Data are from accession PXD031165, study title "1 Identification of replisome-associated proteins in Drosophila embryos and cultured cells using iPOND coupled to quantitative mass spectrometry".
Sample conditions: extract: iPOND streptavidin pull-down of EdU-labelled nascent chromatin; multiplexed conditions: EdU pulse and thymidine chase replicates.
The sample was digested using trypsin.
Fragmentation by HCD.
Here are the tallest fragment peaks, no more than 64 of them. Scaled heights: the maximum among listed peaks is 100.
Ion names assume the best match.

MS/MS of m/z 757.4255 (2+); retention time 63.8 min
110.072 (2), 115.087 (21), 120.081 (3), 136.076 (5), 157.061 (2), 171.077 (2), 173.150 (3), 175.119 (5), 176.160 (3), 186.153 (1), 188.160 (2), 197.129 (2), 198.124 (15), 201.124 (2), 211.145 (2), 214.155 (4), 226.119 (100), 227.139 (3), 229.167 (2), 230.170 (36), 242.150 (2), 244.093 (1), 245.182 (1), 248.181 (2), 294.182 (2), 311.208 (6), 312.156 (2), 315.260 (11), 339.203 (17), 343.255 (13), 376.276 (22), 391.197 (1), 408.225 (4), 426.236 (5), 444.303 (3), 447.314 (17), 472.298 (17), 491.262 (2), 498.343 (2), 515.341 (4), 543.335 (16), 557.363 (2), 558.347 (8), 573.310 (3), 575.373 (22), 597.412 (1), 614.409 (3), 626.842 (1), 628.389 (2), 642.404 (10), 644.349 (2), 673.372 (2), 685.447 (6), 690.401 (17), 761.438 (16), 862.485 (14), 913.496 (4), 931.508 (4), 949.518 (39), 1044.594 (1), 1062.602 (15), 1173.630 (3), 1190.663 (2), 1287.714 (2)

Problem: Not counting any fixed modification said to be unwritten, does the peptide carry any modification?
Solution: Yes. The peptide carries the following: acetylation on the N-terminus and a TMT 6/10/11-plex tag on K12.

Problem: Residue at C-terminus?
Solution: Lysine [K].

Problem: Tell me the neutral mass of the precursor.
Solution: Multiplying (m/z − 1.00728) by 2 gives a neutral mass of 1512.836 Da.

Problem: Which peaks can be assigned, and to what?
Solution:
949.518 → y_7
230.170 → tag ion
575.373 → y_3
376.276 → y_1
690.401 → y_4
447.314 → y_2
339.203 → int. LPQ
761.438 → y_5
1062.602 → y_8
862.485 → y_6
558.347 → y_3-17
426.236 → int. PQIS
931.508 → y_7-18
1173.630 → y_9-17
227.139 → b_2
1287.714 → y_10
1190.663 → y_9
557.363 → y_3-18
673.372 → y_4-17
1044.594 → y_8-18

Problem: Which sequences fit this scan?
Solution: (ac)-ALPQISTADQAK(tmt), 99%